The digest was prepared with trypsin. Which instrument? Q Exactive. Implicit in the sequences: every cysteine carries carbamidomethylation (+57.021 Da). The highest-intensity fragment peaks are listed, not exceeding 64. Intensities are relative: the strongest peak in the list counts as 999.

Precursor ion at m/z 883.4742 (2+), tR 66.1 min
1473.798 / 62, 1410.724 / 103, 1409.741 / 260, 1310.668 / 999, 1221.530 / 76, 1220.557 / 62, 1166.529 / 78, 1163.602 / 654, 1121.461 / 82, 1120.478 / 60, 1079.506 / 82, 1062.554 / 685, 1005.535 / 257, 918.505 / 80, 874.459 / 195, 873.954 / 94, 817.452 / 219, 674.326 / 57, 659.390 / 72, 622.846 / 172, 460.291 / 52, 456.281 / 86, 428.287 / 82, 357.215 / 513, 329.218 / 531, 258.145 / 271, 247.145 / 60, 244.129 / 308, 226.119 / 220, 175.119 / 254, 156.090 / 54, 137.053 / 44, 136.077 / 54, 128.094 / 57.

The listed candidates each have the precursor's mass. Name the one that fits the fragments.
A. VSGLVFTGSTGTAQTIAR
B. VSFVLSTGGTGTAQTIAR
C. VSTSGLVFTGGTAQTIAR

A
Matching b and y ions: 13 for A, 5 for B and 5 for C.

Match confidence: 0.99
Labelled peaks: 1310.668 (y_13), 1062.554 (y_11), 1163.602 (y_12), 329.218 (a_4), 357.215 (b_4), 244.129 (b_3), 258.145 (internal SGL), 1409.741 (y_14), 1005.535 (y_10), 175.119 (y_1), 226.119 (b_3-H2O), 817.452 (y_8), 456.281 (b_5), 428.287 (a_5), 918.505 (y_9), 659.390 (y_6), 247.145 (internal VF), 460.291 (y_4)